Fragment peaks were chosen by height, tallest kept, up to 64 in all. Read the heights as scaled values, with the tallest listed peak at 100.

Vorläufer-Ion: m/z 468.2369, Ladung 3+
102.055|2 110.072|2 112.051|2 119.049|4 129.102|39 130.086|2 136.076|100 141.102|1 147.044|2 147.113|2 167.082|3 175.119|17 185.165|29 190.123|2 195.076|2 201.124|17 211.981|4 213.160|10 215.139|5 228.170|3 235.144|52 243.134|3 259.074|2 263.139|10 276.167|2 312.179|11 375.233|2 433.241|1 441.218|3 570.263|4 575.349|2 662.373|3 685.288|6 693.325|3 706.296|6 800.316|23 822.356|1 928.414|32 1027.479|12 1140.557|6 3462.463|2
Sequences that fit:
1) YVIVKDDEEHR | 0.99
Formula: C61H95N17O21
Precursor error: +0.0 ppm
Explained intensity: 74%
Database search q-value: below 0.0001
Organism: Bacillus subtilis
Measured neutral mass: 1401.689 Da
Residues the ladder does not order: Y1-V2
Ions assigned: immonium E (102.06), immonium H (110.07), immonium Y (136.08), y1 (175.12), VI-CO internal (185.17), VI internal (213.16), VK internal (228.17), a2 (235.14), b2 (263.14), y2 (312.18), y3 (441.22), y4 (570.26), y5 (685.29), y6 (800.32), y7 (928.41), y8 (1027.48), y9 (1140.56)

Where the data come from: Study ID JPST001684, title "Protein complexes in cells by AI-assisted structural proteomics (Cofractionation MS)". Sample: Bacillus subtilis subsp. subtilis str. 168. Peptides were generated by digestion with trypsin. Which instrument? Q Exactive.